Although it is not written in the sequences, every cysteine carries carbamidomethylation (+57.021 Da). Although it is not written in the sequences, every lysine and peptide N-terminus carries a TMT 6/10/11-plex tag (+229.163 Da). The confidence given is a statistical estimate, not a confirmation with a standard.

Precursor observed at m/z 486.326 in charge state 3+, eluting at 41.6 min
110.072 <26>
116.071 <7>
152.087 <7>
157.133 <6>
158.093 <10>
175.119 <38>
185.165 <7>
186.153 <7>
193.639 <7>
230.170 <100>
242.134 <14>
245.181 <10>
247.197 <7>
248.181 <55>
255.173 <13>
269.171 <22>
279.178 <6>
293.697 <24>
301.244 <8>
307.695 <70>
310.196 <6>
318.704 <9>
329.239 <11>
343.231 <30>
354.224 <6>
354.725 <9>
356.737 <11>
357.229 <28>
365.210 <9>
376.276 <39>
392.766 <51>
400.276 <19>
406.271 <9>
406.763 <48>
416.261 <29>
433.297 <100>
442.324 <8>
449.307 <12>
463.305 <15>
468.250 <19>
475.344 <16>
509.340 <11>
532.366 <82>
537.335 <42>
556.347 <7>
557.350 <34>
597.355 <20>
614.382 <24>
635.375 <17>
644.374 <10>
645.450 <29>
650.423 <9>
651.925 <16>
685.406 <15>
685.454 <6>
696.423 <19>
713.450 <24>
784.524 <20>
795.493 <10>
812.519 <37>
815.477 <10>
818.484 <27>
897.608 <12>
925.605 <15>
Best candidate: RVEVVIVGK [almost certain, 99%]
Modifications: only the fixed ones
Monoisotopic mass: 1455.9543 Da
Matched intensity: 50%
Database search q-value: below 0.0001
Taxon: Synechococcus elongatus
Neutral mass: 1455.956 Da
Labelled peaks: 193.639 b1++, 230.170 cleaved tag, 307.695 b3++, 357.229 b4++, 376.276 y1, 406.763 b5++, 433.297 y2, 463.305 b6++, 532.366 y3, 597.355 b3-NH3, 614.382 b3, 645.450 y4, 685.454 a4, 696.423 b4-NH3, 713.450 b4, 784.524 a5, 795.493 b5-NH3, 812.519 b5, 897.608 a6, 925.605 b6

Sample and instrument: Organism(s): Synechococcus elongatus PCC 7942 = FACHB-805. Acetone precipitation, TFE-assisted reduction/alkylation, trypsin/LysC digestion, C18 StageTip cleanup, TMT labelling and pooling; nanoLC C18 125-min gradient on Q Exactive HF-X, top-15 HCD DDA. Recorded for this sample: strain: PCC 7942; method: TMT labelling, nanoLC-MS/MS Q Exactive HF-X, HCD DDA; mixed conditions: uninduced, 2 h induced, 4 h induced degron system (3 replicates each). The protease used was trypsin.